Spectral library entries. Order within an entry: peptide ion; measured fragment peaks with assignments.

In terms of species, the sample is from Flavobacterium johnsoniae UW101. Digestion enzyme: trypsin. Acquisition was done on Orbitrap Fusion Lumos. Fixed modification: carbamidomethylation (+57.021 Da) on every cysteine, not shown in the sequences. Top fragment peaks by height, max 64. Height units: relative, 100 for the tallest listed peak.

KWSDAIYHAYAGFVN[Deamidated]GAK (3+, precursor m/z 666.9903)
159.090,24% [immonium W]
169.096,18%
169.132,14%
170.059,7%
197.127,15%
209.102,11% [internal HA]
218.149,10% [y2]
226.117,9%
260.195,15%
270.158,8%
274.102,19% [internal SDA]
275.169,47% [y3]
298.153,12% [b2-NH3]
301.128,12% [internal YH]
355.159,25%
371.227,7%
372.164,8% [internal YHA]
372.186,6% [y4-H2O]
373.169,9% [y4-NH3]
387.185,10% [internal SDAI]
389.143,6% [internal WSD]
389.237,6%
390.196,71% [y4]
454.227,17%
460.180,8% [internal WSDA]
489.264,18% [y5]
501.243,24% [b8++]
518.278,7%
523.201,8%
536.761,11% [b9++]
550.249,6%
568.276,8% [y11++]
573.262,6%
588.277,7% [b5]
618.308,69%
619.326,17%
673.363,6% [a6]
687.307,8%
693.352,22% [y7]
701.356,12% [b6]
746.364,6%
758.344,10%
764.387,27% [y8]
782.388,36%
836.424,7% [a7]
842.898,8% [y16++]
843.398,9% [y16++ M+1]
847.394,11% [b7-NH3]
861.376,7%
864.420,41% [b7]
879.368,7%
881.456,34%
909.433,8%
927.450,35% [y9]
944.419,7%
976.419,14%
992.448,8%
998.488,38% [y10]
1010.495,11%
1067.518,81%
1135.546,15% [y11]
1138.555,100%
1235.603,23%
1298.607,14% [y12]
Estimated confidence: almost certain

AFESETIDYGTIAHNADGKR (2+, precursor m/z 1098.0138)
169.805,13%
171.111,14%
172.764,13%
175.118,46% [y1]
191.117,37% [a2]
200.018,13%
213.336,15%
219.111,42% [b2]
272.135,15%
278.549,16%
299.191,16%
306.742,16%
346.122,17% [internal ESE]
348.153,20% [b3]
360.234,85% [y3]
546.299,20% [y5]
660.337,27% [y6]
790.693,19%
797.393,38% [y7]
868.433,53% [y8]
1033.543,48%
1050.075,19%
1139.585,86% [y11]
1302.643,69% [y12]
1417.669,100% [y13]
1530.745,34% [y14]
1631.776,18%
1812.751,17%
Estimated confidence: almost certain